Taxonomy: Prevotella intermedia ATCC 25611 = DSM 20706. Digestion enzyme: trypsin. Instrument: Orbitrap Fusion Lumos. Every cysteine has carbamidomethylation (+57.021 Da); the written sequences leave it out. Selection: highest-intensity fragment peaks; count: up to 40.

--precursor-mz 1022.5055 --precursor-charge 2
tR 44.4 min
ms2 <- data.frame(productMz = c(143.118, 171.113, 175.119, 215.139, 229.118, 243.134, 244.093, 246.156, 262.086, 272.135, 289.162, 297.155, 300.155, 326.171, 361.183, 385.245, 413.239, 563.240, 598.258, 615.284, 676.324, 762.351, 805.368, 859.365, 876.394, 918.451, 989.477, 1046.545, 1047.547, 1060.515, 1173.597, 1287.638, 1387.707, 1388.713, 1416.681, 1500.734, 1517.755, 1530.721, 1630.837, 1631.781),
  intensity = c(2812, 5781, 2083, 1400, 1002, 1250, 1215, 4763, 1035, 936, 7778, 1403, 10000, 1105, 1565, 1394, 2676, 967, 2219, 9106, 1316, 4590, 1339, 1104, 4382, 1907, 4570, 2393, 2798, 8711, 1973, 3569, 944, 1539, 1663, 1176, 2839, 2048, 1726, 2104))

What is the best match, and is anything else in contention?
AVELTNENIALNFPNDNR - 99%

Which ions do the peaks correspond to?
143.118,a2
171.113,b2
175.119,y1
215.139,int. LT
229.118,int. VE
243.134,int. EL
244.093,int. NE
272.135,y2-NH3
289.162,y2
300.155,b3
385.245,a4
413.239,b4
598.258,y5-NH3
615.284,y5
762.351,y6
859.365,y7-NH3
876.394,y7
989.477,y8
1060.515,y9
1173.597,y10
1287.638,y11
1416.681,y12
1530.721,y13
1631.781,y14
Probably mixed in: IGEIIENNIKLELSDDAR/2 at m/z 1021.53, with y2 246.156, y3 361.183, y5 563.240, y6 676.324, y7 805.368, y8 918.451, y9 1046.545, y12 1387.707